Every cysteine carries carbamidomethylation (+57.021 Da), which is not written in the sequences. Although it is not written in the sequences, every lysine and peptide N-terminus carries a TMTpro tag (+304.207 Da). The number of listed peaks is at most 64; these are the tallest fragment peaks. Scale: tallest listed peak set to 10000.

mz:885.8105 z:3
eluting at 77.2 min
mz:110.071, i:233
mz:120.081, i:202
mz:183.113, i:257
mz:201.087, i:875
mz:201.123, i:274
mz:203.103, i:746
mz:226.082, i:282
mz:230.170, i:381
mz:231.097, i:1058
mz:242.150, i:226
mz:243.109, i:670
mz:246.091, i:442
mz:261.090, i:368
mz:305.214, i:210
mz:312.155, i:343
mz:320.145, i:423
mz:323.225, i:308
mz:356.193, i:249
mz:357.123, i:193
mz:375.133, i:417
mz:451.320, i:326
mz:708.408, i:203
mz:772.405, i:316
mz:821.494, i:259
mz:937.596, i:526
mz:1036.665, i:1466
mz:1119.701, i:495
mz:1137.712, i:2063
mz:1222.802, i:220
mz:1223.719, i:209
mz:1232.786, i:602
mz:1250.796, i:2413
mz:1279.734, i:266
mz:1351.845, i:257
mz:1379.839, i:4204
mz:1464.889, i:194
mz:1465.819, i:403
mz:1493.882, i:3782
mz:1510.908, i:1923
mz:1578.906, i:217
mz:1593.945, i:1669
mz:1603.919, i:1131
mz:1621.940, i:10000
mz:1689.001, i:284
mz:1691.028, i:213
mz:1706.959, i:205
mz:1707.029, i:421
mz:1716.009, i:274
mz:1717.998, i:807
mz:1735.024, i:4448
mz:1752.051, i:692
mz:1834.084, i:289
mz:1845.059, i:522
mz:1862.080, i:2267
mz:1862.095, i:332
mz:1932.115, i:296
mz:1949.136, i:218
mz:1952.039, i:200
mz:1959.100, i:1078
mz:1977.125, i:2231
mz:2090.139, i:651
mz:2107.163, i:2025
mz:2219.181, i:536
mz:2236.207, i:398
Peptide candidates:
1) AKEVTLENQLQNMEVTEA, 99%
Matched intensity: 77%
Cleavages seen: 10 of 17
Ion assignments: 1621.940 b9, 1735.024 b10, 1379.839 b7, 1493.882 b8, 1250.796 b6, 1977.125 b12, 1137.712 b5, 1593.945 a9, 1036.665 b4, 1603.919 b9-H2O, 1959.100 b12-H2O, 231.097 internal-TE, 201.087 y2-H2O, 1717.998 b10-NH3, 203.103 internal-TE-CO, 243.109 internal-NQ, 2090.139 b13-H2O, 1232.786 b6-H2O, 2219.181 b14-H2O, 937.596 b3, 1845.059 b11-H2O, 1119.701 b5-H2O, 246.091 internal-NM, 320.145 y3, 1707.029 a10, 375.133 internal-NME, 261.090 internal-ME, 201.123 internal-VT, 1351.845 a7, 183.113 internal-VT-H2O, 356.193 internal-NQL, 242.150 internal-QL, 1222.802 a6, 1949.136 a12, 305.214 cleaved tag, 357.123 internal-NME-H2O

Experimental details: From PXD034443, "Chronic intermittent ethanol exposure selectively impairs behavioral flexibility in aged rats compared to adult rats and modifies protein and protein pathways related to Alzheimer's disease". Sample origin: Rattus norvegicus. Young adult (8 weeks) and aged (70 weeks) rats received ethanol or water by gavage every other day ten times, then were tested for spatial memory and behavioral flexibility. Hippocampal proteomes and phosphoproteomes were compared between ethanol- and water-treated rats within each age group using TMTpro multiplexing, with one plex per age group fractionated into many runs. Experimental condition: material: hippocampus; time: young adult (8 weeks old at start); tmt mix: ethanol gavage and water gavage rats; fraction: 21. Protein cleavage by trypsin. Analysis was carried out on Q Exactive HF.